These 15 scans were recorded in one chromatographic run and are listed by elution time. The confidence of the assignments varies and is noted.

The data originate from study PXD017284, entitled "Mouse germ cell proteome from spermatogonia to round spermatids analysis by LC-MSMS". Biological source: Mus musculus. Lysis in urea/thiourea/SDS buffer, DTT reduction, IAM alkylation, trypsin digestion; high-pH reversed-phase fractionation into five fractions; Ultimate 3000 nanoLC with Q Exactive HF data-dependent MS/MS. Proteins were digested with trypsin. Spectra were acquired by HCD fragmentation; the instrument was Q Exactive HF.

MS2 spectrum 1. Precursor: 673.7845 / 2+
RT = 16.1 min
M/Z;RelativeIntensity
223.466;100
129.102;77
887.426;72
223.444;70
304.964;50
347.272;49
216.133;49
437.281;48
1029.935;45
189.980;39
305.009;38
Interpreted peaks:
y1-H2O 129.10
y8 887.43
Candidate peptides:
  DSAADQSDSPPEK	toss-up
Neutral mass: 1345.554 Da

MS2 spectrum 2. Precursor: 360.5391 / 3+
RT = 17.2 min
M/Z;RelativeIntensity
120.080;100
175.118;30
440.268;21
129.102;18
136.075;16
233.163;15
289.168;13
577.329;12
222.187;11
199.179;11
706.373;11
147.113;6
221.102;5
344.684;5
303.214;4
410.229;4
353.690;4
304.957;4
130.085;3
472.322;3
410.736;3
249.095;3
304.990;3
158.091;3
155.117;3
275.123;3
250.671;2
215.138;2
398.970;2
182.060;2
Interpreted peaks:
immonium F 120.08
y1-NH3 158.09
y1 175.12
a2 233.16
int(HH) 275.12
y4^2 289.17
y2 303.21
y5-H2O^2 344.68
y5^2 353.69
y6^2 410.23
y3 440.27
y4 577.33
y5 706.37
Candidate peptides:
  FLLEHHKR	near certain
Monoisotopic mass: 1078.6036 Da | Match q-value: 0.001 | Neutral mass: 1078.595 Da | Stretches of unproven order: F1-L2

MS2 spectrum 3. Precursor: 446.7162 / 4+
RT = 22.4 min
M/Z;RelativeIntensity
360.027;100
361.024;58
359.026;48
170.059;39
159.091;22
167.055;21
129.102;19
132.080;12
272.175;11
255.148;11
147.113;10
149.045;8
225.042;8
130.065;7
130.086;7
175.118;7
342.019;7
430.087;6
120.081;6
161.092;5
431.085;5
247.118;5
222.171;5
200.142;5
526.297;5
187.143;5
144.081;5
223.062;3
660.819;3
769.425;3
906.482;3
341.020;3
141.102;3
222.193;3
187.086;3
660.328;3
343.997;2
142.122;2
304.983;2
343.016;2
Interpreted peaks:
y1-H2O 129.10
y1-NH3 130.09
y1 147.11
immonium W 159.09
a2 272.18
y5 526.30
y7 769.43
y8 906.48
Candidate peptides:
  WLTSM(+15.99)QDHSRPPQGK	very likely
Monoisotopic mass: 1782.8472 Da | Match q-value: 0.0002 | Protein's organism: Mus musculus | Neutral mass: 1782.836 Da | Stretches of unproven order: W1-D7, S9-R10, P11-G14

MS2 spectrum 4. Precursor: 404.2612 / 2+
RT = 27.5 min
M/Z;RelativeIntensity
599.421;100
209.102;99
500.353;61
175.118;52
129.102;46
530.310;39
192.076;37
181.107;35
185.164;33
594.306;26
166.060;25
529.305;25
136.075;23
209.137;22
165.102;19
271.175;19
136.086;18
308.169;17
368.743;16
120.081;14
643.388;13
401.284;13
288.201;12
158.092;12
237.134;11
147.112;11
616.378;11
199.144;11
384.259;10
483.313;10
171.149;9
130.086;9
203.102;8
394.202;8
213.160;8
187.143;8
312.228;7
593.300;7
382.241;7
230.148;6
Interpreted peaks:
y1-NH3 158.09
int(VV-CO) 171.15
y1 175.12
a2 181.11
int(VL-CO) 185.16
int(VV) 199.14
b2 209.10
int(HV-CO) 209.14
int(VL) 213.16
int(HV) 237.13
y2-NH3 271.18
y2 288.20
b3 308.17
int(VVL) 312.23
y6^2 368.74
y3-NH3 384.26
y3 401.28
y4 500.35
y5 599.42
Candidate peptides:
  AHVVLLR	near certain
Monoisotopic mass: 806.5127 Da | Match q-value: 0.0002 | Protein's organism: Mus musculus | Neutral mass: 806.508 Da | Stretches of unproven order: none

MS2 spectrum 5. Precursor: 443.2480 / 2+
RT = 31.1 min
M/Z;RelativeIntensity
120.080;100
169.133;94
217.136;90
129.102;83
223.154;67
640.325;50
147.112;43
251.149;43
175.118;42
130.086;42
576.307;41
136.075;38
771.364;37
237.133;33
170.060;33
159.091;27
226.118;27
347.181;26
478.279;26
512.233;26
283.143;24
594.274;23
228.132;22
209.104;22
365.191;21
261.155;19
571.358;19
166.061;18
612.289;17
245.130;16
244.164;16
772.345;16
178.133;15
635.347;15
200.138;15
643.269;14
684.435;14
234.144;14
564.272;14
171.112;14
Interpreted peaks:
immonium F 120.08
y1-H2O 129.10
y1-NH3 130.09
y1 147.11
a2 223.15
b2 251.15
y2 261.16
b3-H2O 347.18
b3 365.19
b4 478.28
y5 635.35
Candidate peptides:
  HINIFNK	near certain
Monoisotopic mass: 884.4868 Da | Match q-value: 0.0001 | Protein's organism: Mus musculus | Neutral mass: 884.481 Da | Stretches of unproven order: H1-I2

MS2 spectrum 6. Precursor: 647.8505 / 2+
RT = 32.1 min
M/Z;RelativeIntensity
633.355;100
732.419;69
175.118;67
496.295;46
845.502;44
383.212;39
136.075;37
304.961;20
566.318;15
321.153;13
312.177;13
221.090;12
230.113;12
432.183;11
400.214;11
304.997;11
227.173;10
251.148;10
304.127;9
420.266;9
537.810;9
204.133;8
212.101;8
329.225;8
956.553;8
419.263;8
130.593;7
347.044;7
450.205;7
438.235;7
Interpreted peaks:
immonium Y 136.08
y1 175.12
int(TQ-H2O) 212.10
b2 221.09
int(TQ) 230.11
int(HL) 251.15
b3-H2O 304.13
y2 312.18
y3 383.21
int(GTQL) 400.21
b4-H2O 432.18
y4 496.30
y9^2 537.81
y10^2 566.32
y5 633.36
y6 732.42
y7 845.50
Candidate peptides:
  YGTQLVHLAHR	near certain
Monoisotopic mass: 1293.6942 Da | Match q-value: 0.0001 | Protein's organism: Mus musculus | Neutral mass: 1293.686 Da | Stretches of unproven order: T3-Q4

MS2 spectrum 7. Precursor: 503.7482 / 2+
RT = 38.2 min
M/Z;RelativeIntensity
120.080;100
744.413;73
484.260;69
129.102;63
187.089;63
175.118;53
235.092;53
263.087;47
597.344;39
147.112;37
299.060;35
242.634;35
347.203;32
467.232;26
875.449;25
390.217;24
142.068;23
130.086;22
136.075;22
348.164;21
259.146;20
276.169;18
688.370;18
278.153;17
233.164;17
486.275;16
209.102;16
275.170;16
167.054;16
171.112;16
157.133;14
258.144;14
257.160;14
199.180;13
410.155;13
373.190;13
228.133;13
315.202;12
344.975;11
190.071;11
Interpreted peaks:
immonium F 120.08
y1 175.12
int(HA) 209.10
a2 235.09
y4^2 242.63
b2 263.09
y2 276.17
y3 347.20
b3 410.16
y4-NH3 467.23
y4 484.26
y5 597.34
y6 744.41
y7 875.45
Candidate peptides:
  MMFIHATR	near certain
Monoisotopic mass: 1005.4888 Da | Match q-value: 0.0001 | Protein's organism: Mus musculus | Neutral mass: 1005.482 Da | Stretches of unproven order: none

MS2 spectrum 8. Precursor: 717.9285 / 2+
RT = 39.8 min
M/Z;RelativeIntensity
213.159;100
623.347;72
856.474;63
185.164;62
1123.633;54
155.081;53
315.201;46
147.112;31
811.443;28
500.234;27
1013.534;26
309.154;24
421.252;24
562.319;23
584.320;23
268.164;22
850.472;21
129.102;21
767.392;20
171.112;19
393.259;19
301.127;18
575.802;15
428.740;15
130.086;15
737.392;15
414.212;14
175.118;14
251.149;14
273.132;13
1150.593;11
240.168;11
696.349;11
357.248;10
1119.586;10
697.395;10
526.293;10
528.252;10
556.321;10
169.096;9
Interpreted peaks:
y1-H2O 129.10
y1-NH3 130.09
y1 147.11
a2 185.16
b2 213.16
int(PGI) 268.16
y3 357.25
y8^2 428.74
int(PGHHA) 500.23
y11^2 562.32
y8 856.47
y11 1123.63
Candidate peptides:
  VLVPGIPGHHAPIK	very likely
Monoisotopic mass: 1433.8507 Da | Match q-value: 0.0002 | Protein's organism: Mus musculus | Neutral mass: 1433.842 Da | Stretches of unproven order: V1-L2, P4-I6, P7-A11, P12-I13
Likely co-fragmented peptide: VAIHYINPPNPAK (2+), giving b2 171.11, y3 315.20, b4 421.25, y5 526.29, b5 584.32, y6 623.35, b6 697.40, y7 737.39, b7 811.44, y8 850.47, y9 1013.53, b10 1119.59, y10 1150.59

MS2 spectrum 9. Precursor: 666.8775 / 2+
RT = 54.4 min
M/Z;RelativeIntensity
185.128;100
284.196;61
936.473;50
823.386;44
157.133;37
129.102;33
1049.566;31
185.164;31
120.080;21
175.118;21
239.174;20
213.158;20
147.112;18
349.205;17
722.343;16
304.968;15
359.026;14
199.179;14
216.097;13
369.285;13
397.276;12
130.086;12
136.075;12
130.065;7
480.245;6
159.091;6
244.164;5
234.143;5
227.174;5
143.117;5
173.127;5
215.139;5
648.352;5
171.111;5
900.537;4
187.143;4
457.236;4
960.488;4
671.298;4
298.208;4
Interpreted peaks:
y1-H2O 129.10
y1-NH3 130.09
int(AV-CO) 143.12
y1 147.11
a2 157.13
int(AV) 171.11
b2 185.13
int(VI-CO) 185.16
int(LT-CO) 187.14
int(IL-CO) 199.18
int(VI) 213.16
int(LT) 215.14
int(TN) 216.10
int(IL) 227.17
b3 284.20
y3 349.21
a4 369.29
b4 397.28
int(LTNQ) 457.24
y4 480.25
y6 722.34
y7 823.39
y8 936.47
y9 1049.57
Candidate peptides:
  LAVILTNQMTTK	near certain
Monoisotopic mass: 1331.7483 Da | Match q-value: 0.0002 | Protein's organism: Mus musculus | Neutral mass: 1331.740 Da | Stretches of unproven order: L1-A2, N7-Q8

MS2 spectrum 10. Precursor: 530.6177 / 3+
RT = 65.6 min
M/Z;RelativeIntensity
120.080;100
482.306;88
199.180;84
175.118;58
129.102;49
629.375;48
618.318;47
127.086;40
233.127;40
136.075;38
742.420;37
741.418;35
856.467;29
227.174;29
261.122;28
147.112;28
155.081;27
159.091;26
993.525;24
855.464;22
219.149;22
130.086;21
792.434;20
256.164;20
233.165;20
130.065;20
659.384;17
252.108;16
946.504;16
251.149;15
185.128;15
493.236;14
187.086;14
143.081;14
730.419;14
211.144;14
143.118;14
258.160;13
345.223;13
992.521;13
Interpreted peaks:
immonium W 159.09
y1 175.12
y3 345.22
y6 618.32
Candidate peptides:
  KMWALATGLGSEGIR	toss-up
Neutral mass: 1588.831 Da

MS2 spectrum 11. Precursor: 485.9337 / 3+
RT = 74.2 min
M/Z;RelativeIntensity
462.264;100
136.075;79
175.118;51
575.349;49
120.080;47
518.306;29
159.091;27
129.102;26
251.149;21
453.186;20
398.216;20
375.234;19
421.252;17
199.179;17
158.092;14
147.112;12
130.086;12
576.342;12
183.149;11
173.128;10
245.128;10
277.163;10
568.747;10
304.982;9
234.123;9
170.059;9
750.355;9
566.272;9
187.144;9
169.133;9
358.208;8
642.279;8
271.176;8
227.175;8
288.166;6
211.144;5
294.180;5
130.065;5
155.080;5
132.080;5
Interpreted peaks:
y1-NH3 158.09
immonium W 159.09
y1 175.12
int(LI-CO) 199.18
int(LI) 227.18
int(HI) 251.15
y2-NH3 271.18
y3-NH3 358.21
y3 375.23
b3 453.19
y4 462.26
b4 566.27
y5 575.35
b6-H2O 750.36
Candidate peptides:
  WEHITTLISSLR	near certain
Monoisotopic mass: 1454.7882 Da | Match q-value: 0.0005 | Protein's organism: Mus musculus | Neutral mass: 1454.779 Da | Stretches of unproven order: W1-H3, T5-L7, S10-L11

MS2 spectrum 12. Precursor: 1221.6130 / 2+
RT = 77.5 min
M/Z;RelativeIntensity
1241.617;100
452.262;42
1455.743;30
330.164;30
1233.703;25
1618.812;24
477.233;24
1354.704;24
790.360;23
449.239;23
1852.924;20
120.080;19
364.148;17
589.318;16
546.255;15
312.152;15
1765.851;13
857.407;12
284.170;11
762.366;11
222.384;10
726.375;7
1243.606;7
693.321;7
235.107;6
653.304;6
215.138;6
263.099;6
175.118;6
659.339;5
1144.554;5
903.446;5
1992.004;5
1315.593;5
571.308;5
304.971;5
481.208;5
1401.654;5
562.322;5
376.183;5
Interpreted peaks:
immonium F 120.08
b2 215.14
int(SF) 235.11
int(DF) 263.10
y2 284.17
b3-H2O 312.15
b3 330.16
int(TDF) 364.15
int(DFL) 376.18
a4 449.24
y4 452.26
b4 477.23
y5 589.32
int(PSTVMH) 653.30
b6-H2O 659.34
y6 726.38
y7 857.41
y10 1144.55
y11 1241.62
y12 1354.70
y13 1455.74
y14 1618.81
y15 1765.85
y16 1852.92
Candidate peptides:
  LTDFLSFYTLPSTVMHHPAHK	near certain
Monoisotopic mass: 2441.2202 Da | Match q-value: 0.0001 | Protein's organism: Mus musculus | Neutral mass: 2441.211 Da | Stretches of unproven order: L1-T2, S12-V14, P18-A19, H20-K21

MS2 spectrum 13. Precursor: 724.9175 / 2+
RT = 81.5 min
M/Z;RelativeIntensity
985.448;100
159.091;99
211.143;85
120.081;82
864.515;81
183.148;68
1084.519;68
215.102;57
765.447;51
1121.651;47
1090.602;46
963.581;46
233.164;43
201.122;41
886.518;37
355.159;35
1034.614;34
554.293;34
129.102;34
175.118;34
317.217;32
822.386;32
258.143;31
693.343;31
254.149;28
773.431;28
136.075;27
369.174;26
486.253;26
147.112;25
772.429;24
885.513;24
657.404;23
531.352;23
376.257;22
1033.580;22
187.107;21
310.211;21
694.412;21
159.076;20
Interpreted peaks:
y1-H2O 129.10
immonium Y 136.08
y1 147.11
a2 187.11
b2 215.10
int(SAV) 258.14
y3 317.22
b5 486.25
y5 531.35
y6 694.41
y7 765.45
y8 864.52
y9 963.58
y10 1034.61
y11 1121.65
Candidate peptides:
  VDISAVVAYTIAVK	near certain
Monoisotopic mass: 1447.8286 Da | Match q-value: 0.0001 | Neutral mass: 1447.820 Da | Stretches of unproven order: V1-D2, T10-I11, A12-V13

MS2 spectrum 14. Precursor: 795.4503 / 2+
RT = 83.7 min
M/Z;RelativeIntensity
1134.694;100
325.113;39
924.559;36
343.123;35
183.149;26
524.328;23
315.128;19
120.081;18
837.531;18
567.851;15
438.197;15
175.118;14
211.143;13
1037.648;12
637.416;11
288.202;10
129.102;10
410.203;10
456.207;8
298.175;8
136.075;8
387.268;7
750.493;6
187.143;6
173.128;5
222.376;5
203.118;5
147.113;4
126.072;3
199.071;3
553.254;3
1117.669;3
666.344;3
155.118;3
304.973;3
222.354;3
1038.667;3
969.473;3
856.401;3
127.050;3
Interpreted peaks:
y1 175.12
int(LP-CO) 183.15
b2 199.07
int(LP) 211.14
y2 288.20
int(SLP) 298.18
a4 315.13
b4-H2O 325.11
b4 343.12
y3 387.27
b5-H2O 438.20
b5 456.21
y4 524.33
b6 553.25
y10^2 567.85
y5 637.42
b7 666.34
y6 750.49
y7 837.53
y8 924.56
y9 1037.65
y10-NH3 1117.67
y10 1134.69
Candidate peptides:
  (-17.03)-QSGSLPLSSLIHVLR	near certain
Monoisotopic mass: 1588.8937 Da | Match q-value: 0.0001 | Protein's organism: Mus musculus | Neutral mass: 1588.886 Da | Stretches of unproven order: Q1-S2, G3-S4

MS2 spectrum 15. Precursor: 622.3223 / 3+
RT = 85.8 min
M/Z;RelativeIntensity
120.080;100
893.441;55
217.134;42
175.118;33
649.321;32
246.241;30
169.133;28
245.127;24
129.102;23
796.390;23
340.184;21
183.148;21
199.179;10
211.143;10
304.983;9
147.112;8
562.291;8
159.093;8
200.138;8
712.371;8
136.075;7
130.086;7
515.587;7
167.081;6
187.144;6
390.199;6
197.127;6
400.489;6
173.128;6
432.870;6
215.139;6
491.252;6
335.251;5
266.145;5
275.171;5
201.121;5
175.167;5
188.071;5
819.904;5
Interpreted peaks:
immonium F 120.08
y1 175.12
int(PI-CO) 183.15
int(PI) 211.14
int(PF-CO) 217.13
int(PF) 245.13
int(PIE) 340.18
int(ELF) 390.20
y4 491.25
y5 562.29
y6 649.32
b6 712.37
y7 796.39
y8 893.44
Candidate peptides:
  QMPIELFLPFSATSQR	very likely
Monoisotopic mass: 1863.9553 Da | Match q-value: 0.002 | Protein's organism: Mus musculus | Neutral mass: 1863.945 Da | Stretches of unproven order: Q1-L6, F7-L8, T13-Q15